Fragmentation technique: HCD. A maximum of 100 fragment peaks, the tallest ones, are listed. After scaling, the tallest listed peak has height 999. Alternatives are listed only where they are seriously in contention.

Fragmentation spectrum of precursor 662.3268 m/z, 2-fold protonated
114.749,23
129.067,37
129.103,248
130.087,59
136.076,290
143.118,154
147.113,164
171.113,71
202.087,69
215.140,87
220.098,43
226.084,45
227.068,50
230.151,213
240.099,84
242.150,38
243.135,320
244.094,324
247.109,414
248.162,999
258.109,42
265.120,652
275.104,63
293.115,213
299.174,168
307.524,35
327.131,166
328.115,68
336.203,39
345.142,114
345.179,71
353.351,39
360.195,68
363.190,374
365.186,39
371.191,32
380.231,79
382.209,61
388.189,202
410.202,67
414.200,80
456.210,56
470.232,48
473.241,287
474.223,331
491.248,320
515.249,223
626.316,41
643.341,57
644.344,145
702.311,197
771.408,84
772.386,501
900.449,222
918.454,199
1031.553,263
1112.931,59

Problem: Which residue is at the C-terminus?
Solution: Lysine [K].

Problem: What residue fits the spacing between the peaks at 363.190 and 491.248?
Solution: Gap 128.058: glutamine (Q), residue mass 128.059.

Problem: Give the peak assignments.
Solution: y2 = 248.162; a2 = 265.120; y7-17 = 772.386; y3 = 363.190; y4-17 = 474.223; internal QD = 244.094; internal LE = 243.135; y4 = 491.248; Y immonium = 136.076; y4-18 = 473.241; y9 = 1031.553; y1-18 = 129.103; y8-18 = 900.449; b2 = 293.115; y2-18 = 230.151; b3-18 = 388.189; y8 = 918.454; b6-18 = 702.311; internal QGI = 299.174; internal QDT-18 = 327.131; y1 = 147.113; internal GI-28 = 143.118; internal QDT = 345.142; internal LE-28 = 215.140; y7-18 = 771.408; internal EQ-18 = 240.099; internal GIQD = 414.200; y3-18 = 345.179; internal GI = 171.113; b2-18 = 275.104; y1-17 = 130.087; y6-18 = 643.341; internal EQ = 258.109; internal IQ = 242.150

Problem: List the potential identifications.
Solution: EYLEQGIQDTK
Conf.: 0.99
Next best: none found

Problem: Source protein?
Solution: Tetratricopeptide repeat protein 21A (TTC21A, Q8NDW8), residues 168 to 178.